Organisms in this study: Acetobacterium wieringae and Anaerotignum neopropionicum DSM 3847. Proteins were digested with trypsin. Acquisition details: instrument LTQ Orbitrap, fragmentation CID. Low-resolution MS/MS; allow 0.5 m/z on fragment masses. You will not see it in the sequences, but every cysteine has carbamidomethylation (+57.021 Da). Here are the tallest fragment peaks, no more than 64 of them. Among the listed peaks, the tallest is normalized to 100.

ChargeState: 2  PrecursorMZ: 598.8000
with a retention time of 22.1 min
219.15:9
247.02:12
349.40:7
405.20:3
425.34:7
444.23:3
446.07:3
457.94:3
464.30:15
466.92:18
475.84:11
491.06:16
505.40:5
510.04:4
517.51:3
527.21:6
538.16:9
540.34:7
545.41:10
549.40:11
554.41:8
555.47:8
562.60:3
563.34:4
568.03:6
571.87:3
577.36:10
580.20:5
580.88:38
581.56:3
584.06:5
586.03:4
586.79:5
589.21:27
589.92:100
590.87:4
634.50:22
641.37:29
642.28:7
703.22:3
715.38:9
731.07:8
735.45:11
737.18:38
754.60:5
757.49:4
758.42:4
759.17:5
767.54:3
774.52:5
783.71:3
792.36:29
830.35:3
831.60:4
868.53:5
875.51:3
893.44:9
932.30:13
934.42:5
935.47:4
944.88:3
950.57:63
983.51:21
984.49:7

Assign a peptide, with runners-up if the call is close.
VFGTGTGLDSSR (0.99)

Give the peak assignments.
- 589.92: prec-H2O++
- 950.57: y10
- 792.36: y8
- 634.50: y6
- 466.92: y10-H2O++
- 464.30: y4
- 247.02: b2
- 735.45: y7
- 549.40: y11++
- 475.84: y10++
- 577.36: y5
- 545.41: b6-H2O
- 715.38: b8-H2O
- 893.44: y9
- 219.15: a2
- 349.40: y3
- 774.52: y8-H2O
- 563.34: b6
- 405.20: b4
- 875.51: y9-H2O
- 830.35: b9-H2O
- 444.23: b5-H2O